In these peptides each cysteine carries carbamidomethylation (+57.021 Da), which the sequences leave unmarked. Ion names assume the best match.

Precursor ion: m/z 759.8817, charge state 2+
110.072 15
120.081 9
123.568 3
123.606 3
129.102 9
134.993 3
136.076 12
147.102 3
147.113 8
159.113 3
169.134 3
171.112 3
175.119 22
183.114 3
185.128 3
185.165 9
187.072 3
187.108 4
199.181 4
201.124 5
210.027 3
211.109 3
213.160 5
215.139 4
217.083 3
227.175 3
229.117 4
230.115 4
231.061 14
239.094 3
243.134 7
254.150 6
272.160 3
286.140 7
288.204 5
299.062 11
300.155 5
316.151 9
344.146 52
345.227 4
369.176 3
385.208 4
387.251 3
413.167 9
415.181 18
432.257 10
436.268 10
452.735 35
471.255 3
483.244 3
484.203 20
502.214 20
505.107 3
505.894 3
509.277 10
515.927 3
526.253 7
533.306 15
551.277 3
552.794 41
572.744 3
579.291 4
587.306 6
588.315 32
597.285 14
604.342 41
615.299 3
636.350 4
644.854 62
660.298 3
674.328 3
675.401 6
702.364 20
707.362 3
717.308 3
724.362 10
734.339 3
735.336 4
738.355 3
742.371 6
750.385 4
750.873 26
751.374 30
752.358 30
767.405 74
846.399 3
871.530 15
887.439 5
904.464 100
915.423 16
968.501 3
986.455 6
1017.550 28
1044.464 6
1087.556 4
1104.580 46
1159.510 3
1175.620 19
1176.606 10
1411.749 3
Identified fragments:
  175.119 y1 +R
  288.204 y2 +L
  345.227 y3 +G
  432.257 y4 +S
  533.306 y5 +T
  604.342 y6 +A
  767.405 y7 +Y
  904.464 y8 +H
  452.735 y8(2+)
  1017.550 y9 +L
  509.277 y9(2+)
  1104.580 y10 +S
  552.794 y10(2+)
  1175.620 y11 +A
  588.315 y11(2+)
  644.854 y12(2+) +L
  702.364 y13(2+) +D
  231.061 b2 +DD
  344.146 b3 +L
  415.181 b4 +A
  502.214 b5 +S
  615.299 b6 +L
  752.358 b7 +H
  915.423 b8 +Y
  986.455 b9 +A
  750.385 y7-17
  887.439 y8-17
  1087.556 y10-17
  484.203 b5-18
  597.285 b6-18
  734.339 b7-18
  316.151 a3
  587.306 a6
  724.362 a7
  750.873 precursor-18(2+)
  751.374 precursor-17(2+)
  171.112 int GL
  183.114 int SL-18
  185.128 int LA
  201.124 int SL
  229.117 int DL
  254.150 int LAS-18
  272.160 int LAS
  300.155 int DLA
  110.072 imm(H)
  136.076 imm(Y)
Proposed peptide: DDLASLHYATSGLR
Posterior probability: 0.99
Modifications: none
Calculated monoisotopic mass: 1517.7474 Da
Error: +0.9 ppm
Matched intensity: 78%
Backbone bonds with an ion: 13 of 13
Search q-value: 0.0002
Source protein: 39S ribosomal protein L28, mitochondrial (WBGene00106943, A0A2A6D0H0)
Residues: 45-58
Protein's organism: Pristionchus pacificus
Neutral mass: 1517.749 Da

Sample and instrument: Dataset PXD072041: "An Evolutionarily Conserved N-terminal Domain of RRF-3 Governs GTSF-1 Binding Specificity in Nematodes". Organisms in this study: Caenorhabditis briggsae and Pristionchus pacificus. Conditions of this sample: material: whole animals (gravid adults); genotype: wild type; treatment: IgG control (rabbit IgG); time: adult; extract: immunoprecipitation. The enzyme used for digestion was trypsin. The fragmentation method was HCD, and the measurements were made on Q Exactive Plus.